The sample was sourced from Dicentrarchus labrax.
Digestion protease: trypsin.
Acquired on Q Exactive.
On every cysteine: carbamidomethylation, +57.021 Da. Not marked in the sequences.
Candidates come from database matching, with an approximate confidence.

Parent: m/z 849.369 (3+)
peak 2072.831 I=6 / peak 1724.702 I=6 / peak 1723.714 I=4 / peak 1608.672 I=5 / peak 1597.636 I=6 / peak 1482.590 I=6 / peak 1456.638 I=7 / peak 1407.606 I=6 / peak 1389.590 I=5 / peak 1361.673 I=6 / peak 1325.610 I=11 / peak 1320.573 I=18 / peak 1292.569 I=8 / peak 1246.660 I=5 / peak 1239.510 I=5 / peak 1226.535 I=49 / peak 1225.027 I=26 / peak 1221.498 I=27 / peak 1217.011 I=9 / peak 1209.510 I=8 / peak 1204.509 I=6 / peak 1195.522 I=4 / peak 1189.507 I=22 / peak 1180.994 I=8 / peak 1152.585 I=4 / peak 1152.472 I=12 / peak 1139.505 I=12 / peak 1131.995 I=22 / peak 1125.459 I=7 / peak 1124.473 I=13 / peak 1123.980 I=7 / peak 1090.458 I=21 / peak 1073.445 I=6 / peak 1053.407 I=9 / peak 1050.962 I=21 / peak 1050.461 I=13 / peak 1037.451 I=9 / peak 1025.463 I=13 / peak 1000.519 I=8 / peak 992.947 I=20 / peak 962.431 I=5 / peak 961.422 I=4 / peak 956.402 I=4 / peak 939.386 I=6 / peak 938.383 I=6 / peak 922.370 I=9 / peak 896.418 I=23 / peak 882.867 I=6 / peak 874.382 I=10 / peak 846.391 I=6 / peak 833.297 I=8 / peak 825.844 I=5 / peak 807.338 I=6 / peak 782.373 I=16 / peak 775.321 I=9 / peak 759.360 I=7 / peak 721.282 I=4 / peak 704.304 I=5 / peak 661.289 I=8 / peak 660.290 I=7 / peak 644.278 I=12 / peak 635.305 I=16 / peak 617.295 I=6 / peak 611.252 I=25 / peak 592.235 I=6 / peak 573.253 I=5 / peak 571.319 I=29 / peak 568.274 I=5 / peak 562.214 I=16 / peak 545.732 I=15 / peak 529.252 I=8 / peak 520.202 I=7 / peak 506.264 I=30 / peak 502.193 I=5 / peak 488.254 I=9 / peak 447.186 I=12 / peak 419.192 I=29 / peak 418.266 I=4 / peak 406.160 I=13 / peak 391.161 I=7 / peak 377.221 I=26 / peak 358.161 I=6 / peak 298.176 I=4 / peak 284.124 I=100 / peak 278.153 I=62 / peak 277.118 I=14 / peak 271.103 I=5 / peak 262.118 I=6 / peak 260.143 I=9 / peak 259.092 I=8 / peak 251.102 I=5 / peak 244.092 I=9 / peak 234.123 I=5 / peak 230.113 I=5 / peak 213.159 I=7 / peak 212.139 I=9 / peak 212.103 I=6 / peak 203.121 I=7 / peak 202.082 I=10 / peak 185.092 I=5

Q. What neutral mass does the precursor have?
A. 2545.085 Da, the result of (m/z minus 1.00728) times 3.

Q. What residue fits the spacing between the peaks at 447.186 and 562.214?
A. The residue matching the gap of 115.028 is asparagine (N) with deamidation, residue mass 115.027.

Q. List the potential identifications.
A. PADYN[+0.9840]GRWEMVSNENFEEVMK (confidence 99%)

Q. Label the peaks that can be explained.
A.
- 202.082: internal-SN
- 234.123: internal-NF-CO
- 244.092: internal-NE
- 259.092: internal-EE
- 260.143: y2-H2O
- 262.118: internal-NF
- 277.118: internal-FE
- 278.153: y2
- 284.124: b3
- 358.161: internal-EEV
- 377.221: y3
- 391.161: internal-ENF
- 406.160: internal-FEE
- 419.192: a4
- 447.186: b4
- 488.254: y4-H2O
- 506.264: y4
- 520.202: internal-ENFE
- 529.252: internal-GRWE
- 545.732: b9 2+
- 562.214: b5
- 611.252: b10 2+
- 617.295: y5-H2O
- 635.305: y5
- 704.304: b12 2+
- 782.373: y6
- 825.844: b14 2+
- 882.867: b15 2+
- 896.418: y7
- 956.402: b16 2+
- 961.422: b8
- 962.431: b8 isotope
- 992.947: y16 2+
- 1025.463: y8
- 1050.461: y17 2+
- 1050.962: y17 2+ isotope
- 1090.458: b9
- 1131.995: y18 2+
- 1139.505: y9
- 1180.994: y19-NH3 2+
- 1189.507: y19 2+
- 1209.510: y10-NH3
- 1221.498: b10
- 1225.027: y20 2+
- 1226.535: y10
- 1292.569: a11
- 1320.573: b11
- 1325.610: y11
- 1389.590: b12-H2O
- 1407.606: b12
- 1456.638: y12